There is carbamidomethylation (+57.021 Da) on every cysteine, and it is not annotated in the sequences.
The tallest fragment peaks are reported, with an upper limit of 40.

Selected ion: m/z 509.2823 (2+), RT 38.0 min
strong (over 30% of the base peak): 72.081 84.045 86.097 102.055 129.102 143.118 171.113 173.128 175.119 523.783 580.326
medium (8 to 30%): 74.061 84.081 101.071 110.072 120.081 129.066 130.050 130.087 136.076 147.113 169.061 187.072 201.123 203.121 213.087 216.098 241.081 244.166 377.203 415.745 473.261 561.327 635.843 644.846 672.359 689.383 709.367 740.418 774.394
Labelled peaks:
| m/z | ion |
|---|---|
| 86.097 | imm L/I |
| 102.055 | imm E |
| 129.102 | y1-H2O |
| 84.045 | imm E-H2O |
| 689.383 | y6 |
| 147.113 | y1 |
| 101.071 | a2 |
| 129.066 | b2 |
| 84.081 | imm K-NH3 |
| 561.327 | y5 |
| 473.261 | y4-NH3 |
| 216.098 | b3 |
| 74.061 | imm T |
| 377.203 | y3 |
| 130.087 | y1-NH3 |
| 672.359 | y6-NH3 |
Best candidate: GASIQALTEK
How sure: very high, 99%
Alternative assignments: none found
PTMs: none
Mass error: -0.2 ppm
Explained intensity: 44%
Protein match: K Homology domain-containing protein (Esi_0037_0044, D8LLL1)
Location: 316-325
Measured neutral mass: 1016.550 Da
Residues the ladder does not order: G1-A2, A6-L7, T8-E9

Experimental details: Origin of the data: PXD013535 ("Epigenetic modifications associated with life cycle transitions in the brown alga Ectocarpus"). Organism(s): Ectocarpus siliculosus. Conditions of this sample: strain: Ec32; material: histones from isolated nuclei; extract: acid-extracted histones, SDS-PAGE gel band, protease digest. Proteins were cut into peptides with trypsin. For these measurements the instrument was Q Exactive HF-X and fragmentation was done by HCD.